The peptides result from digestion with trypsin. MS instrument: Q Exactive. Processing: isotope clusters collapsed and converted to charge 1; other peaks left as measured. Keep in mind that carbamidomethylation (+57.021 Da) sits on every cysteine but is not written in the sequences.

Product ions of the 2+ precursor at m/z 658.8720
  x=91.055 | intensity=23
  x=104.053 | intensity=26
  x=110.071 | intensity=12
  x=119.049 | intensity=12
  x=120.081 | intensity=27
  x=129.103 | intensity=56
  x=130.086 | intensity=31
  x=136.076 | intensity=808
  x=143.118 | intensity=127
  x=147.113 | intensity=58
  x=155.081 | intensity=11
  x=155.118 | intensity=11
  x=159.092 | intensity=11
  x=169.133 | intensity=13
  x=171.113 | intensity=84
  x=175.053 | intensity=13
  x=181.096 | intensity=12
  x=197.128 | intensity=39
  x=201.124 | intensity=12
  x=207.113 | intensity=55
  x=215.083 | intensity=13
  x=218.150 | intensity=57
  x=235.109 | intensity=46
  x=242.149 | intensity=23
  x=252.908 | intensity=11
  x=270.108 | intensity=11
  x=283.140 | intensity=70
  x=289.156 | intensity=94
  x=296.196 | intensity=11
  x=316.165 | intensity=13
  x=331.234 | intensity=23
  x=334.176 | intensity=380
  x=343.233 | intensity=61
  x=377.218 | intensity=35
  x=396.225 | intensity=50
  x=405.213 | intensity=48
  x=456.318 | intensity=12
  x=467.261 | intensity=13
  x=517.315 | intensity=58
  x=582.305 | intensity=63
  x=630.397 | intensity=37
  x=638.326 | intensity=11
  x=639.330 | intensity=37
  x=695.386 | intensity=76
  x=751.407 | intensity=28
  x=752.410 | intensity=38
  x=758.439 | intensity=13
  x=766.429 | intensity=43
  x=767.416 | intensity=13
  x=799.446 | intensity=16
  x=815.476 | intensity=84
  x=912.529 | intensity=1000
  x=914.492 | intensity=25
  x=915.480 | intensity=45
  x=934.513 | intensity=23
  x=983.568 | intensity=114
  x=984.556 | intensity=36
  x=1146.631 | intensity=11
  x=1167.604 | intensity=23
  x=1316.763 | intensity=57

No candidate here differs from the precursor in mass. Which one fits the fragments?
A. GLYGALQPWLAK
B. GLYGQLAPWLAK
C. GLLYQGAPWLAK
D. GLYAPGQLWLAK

D
Totals of matched b and y ions: 8 for A, 8 for B, 6 for C and 12 for D.

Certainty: 99%
Peak assignments: 129.103 y(1)-H2O; 130.086 y(1)-NH3; 136.076 imm. Y; 143.118 a(2); 147.113 y(1); 155.081 internal-PG; 159.092 imm. W; 171.113 b(2); 201.124 y(2)-NH3; 207.113 internal-YA-CO; 218.150 y(2); 235.109 internal-YA; 242.149 internal-QL; 283.140 internal-PGQ; 316.165 b(3)-H2O; 331.234 y(3); 334.176 b(3); 377.218 a(4); 396.225 internal-PGQL; 405.213 b(4); 517.315 y(4); 582.305 internal-PGQLW; 630.397 y(5); 695.386 internal-PGQLWL; 815.476 y(7); 912.529 y(8); 983.568 y(9); 1146.631 y(10)